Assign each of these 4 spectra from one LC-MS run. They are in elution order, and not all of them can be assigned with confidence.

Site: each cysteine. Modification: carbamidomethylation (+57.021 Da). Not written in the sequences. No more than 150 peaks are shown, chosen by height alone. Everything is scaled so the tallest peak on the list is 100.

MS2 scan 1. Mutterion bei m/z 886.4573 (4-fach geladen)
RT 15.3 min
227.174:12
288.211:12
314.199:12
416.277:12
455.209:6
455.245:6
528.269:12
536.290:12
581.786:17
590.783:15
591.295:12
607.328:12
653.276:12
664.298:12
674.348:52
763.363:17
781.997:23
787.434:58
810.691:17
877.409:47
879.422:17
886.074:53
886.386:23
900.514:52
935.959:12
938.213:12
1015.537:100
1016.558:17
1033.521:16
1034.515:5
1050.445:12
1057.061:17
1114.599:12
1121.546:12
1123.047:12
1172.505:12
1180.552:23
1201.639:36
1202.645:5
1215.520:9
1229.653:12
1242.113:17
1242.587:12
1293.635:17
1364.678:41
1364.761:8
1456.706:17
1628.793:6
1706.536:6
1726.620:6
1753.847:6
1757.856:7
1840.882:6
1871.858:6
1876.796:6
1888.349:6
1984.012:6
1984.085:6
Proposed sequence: no peptide assigned

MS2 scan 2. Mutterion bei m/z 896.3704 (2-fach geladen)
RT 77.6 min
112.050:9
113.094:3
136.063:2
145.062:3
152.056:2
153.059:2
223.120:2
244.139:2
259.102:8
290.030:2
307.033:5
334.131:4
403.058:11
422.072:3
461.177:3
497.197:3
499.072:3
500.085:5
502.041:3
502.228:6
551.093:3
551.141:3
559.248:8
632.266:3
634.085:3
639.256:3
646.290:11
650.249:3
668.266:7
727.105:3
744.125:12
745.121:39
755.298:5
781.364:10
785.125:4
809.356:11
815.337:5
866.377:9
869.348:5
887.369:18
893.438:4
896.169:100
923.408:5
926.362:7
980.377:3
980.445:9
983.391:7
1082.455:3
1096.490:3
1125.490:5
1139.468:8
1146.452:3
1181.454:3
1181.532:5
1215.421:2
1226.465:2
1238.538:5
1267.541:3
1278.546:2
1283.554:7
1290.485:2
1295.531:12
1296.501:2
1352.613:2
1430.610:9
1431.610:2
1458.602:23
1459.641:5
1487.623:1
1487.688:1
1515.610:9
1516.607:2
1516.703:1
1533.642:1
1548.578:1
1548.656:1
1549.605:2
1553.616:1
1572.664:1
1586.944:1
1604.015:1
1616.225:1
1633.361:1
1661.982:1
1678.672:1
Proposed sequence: GSRGGSGGSYGGGGSGGGYGGGS
Confidence: highly likely, 95%
Runners-up: nothing close
Ion assignments: b2 145.06 | y4-H2O 259.10 | y6 497.20 | b6 502.23 | b7 559.25 | b17-H2O(2+) 639.26 | b18-NH3(2+) 668.27 | y10 755.30 | b21(2+) 815.34 | b10 866.38 | y12 869.35 | prec-H2O(2+) 887.37 | b11 923.41 | y13 926.36 | b16 1238.54 | a17 1267.54 | y17 1290.49 | b17 1295.53 | a19 1487.62 | b19 1515.61 | b19 M+1 1516.61 | b20 1572.66

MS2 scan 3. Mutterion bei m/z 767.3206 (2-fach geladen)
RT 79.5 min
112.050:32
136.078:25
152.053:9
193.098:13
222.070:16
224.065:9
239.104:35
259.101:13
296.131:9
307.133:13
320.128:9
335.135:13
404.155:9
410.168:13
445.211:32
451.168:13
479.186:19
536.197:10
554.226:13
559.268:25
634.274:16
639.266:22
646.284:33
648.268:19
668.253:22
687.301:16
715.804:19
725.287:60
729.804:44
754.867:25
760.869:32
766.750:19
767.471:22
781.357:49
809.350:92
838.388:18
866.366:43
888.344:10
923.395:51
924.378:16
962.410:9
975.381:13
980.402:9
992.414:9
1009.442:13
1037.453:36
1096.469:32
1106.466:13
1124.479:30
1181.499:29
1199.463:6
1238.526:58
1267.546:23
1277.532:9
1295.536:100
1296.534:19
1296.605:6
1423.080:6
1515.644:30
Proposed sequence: GSRGGSGGSYGGGGSGGGY
Confidence: more likely than not, 80%
Runners-up: GSRGGSGGSYGGGSGGGGY - less likely, 5%
These differ by one swap of neighbours.
Ion assignments (first sequence): imm(Y) 136.08 | y2 239.10 | y4-H2O 335.14 | y6-H2O 479.19 | y7 554.23 | b7 559.27 | b17-H2O(2+) 639.27 | b17(2+) 648.27 | y9 668.25 | y18-H2O(2+) 729.80 | b10 866.37 | b11 923.40 | b12-H2O 962.41 | y12 975.38 | b12 980.40 | a13 1009.44 | b13 1037.45 | b15 1181.50 | b16 1238.53 | a17 1267.55 | b17-H2O 1277.53 | b17 1295.54 | b17 M+1 1296.53

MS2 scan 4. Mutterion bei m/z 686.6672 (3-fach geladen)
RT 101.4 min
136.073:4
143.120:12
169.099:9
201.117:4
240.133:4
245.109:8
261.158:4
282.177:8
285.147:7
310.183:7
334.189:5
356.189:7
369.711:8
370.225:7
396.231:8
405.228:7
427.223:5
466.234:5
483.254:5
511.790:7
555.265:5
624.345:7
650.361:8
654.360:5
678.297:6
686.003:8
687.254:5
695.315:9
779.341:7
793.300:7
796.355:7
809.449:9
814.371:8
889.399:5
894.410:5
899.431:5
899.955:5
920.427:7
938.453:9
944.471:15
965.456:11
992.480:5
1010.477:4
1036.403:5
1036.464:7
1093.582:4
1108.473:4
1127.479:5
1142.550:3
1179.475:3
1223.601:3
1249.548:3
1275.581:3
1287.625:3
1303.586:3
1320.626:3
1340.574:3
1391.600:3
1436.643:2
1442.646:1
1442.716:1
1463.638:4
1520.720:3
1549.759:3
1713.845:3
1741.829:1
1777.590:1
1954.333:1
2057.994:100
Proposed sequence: PAINSIAAAAAAAATS[Phospho]AGHADR
Confidence: almost certain, 98%
Runners-up: nothing close
Ion assignments: b2 169.10 | b3 282.18 | b4 396.23 | b5-NH3 466.23 | b5 483.25 | y5 555.27 | b7-NH3 650.36 | y7-H3PO4 695.32 | y7 793.30 | y8-H3PO4 796.36 | b9 809.45 | y10-H3PO4 938.45 | y10 1036.40 | b13 1093.58 | y13 1249.55 | y15 1391.60

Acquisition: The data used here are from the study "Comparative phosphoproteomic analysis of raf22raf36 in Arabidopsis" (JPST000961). Organism of origin: Arabidopsis thaliana. The proteins were cleaved with trypsin. Tandem mass spectra were obtained on TripleTOF 5600.